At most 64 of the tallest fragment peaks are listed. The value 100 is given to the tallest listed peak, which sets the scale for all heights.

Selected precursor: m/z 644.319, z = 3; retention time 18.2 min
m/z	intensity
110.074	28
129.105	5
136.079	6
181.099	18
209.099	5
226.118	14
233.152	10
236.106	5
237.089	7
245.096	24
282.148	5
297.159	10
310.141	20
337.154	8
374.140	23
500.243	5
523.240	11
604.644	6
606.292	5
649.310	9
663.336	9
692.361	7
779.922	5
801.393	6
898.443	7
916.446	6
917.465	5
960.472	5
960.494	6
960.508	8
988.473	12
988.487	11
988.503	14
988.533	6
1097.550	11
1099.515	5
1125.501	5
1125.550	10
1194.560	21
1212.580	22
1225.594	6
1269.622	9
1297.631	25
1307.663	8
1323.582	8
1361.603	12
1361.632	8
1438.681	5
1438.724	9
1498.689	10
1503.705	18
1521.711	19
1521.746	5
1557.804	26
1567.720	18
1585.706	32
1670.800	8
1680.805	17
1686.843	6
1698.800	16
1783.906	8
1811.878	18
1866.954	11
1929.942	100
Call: M(ox)PEPQAPGRYFAHSILT
Confidence: secure, 99%
Formula: C87H131N23O25S
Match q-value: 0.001
Precursor neutral mass: 1929.935 Da
Matched peaks: [(110.074, "H immonium"), (226.118, "APG internal"), (233.152, "y2"), (245.096, "b2"), (310.141, "b3-CH4SO"), (374.140, "b3"), (1125.501, "b10-H2O"), (1297.631, "b12-CH4SO"), (1361.632, "b12"), (1498.689, "b13"), (1521.711, "b14-CH4SO"), (1557.804, "y14"), (1567.720, "b14-H2O"), (1585.706, "b14"), (1670.800, "a15"), (1680.805, "b15-H2O"), (1686.843, "y15"), (1698.800, "b15"), (1783.906, "y16"), (1811.878, "b16")]

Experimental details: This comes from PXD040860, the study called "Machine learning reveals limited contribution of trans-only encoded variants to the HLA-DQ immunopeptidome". The sample material stems from Homo sapiens. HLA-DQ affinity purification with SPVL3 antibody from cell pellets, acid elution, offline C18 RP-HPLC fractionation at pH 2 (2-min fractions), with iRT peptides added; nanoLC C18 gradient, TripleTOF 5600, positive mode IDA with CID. Sample conditions: run type: fraction series; strain: IHW09072; material: HLA-homozygous B lymphoblastoid cells; medium: RPMI with 15% fetal bovine serum and sodium pyruvate; extract: HLA-DQ-bound peptides (SPVL3 antibody affinity eluate); fraction: RP-HPLC fraction 23. A protease was not used on the sample before the peptides were measured. For these measurements the instrument was TripleTOF 5600.